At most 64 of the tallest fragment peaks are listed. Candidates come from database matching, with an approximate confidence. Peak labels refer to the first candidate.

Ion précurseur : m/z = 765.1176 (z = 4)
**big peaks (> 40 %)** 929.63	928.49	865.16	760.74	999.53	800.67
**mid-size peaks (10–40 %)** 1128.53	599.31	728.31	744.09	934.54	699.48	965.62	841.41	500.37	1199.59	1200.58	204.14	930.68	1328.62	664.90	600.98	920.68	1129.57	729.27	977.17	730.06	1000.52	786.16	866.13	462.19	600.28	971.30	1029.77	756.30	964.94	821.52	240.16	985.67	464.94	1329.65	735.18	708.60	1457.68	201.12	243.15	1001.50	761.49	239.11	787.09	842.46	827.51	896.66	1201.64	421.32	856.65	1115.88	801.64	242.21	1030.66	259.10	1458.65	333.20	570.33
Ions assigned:
ion	m/z
y2+	204.14
y3+	333.20
y4+	462.19
y5+	599.31
y6+	728.31
y7+	841.41
y7++	421.32
y8+	928.49
y8++	464.94
y9+	999.53
y9++	500.37
y10+	1128.53
y11+	1199.59
y12+	1328.62
y12++	664.90
y13+	1457.68
y14++	786.16
y15++	821.52
y16++	865.16
y17++	929.63
y20++	1115.88
y25+++	934.54
b5+	570.33
b6+	699.48
b7+	827.51
b10++	600.98
b14++	800.67
b17++	965.62
b2-H2O+	239.11
b2-NH3+	240.16
b15-H2O++ or y16-NH3++	856.65
b26+++ or y26-H2O+++	971.30
y18-H2O++ or y26+++	977.17
precursor-H2O++++	760.74
y5+ 13C	600.28
y7+ 13C	842.46
y9+ 13C	1000.52
y10+ 13C	1129.57
y13+ 13C	1458.65
Peptide call: KQLEAEKMELQ[Deamidated]SALEEAEASLEHEEGK
Chance of being right: 80%
Other contenders: KQLEAEKMELQSALEEAEASLEHEEGK at M+1 - 15%
Protein: Myosin-7 (MYH7, P12883); Location: 1531-1557; Protein's organism: Homo sapiens; Measured neutral mass: 3056.441 Da

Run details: The specimen is from Homo sapiens. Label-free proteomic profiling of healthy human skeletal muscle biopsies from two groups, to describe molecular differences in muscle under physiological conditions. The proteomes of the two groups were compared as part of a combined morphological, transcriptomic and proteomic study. The sample: material: skeletal muscle biopsy; clinical group: healthy (no neuromuscular disorder); extract: whole tissue protein lysate, tryptic digest. Digestion: trypsin. Fragmentation was carried out by HCD, with Orbitrap Fusion Lumos as the instrument. Fragment m/z values are accurate only to about 0.5.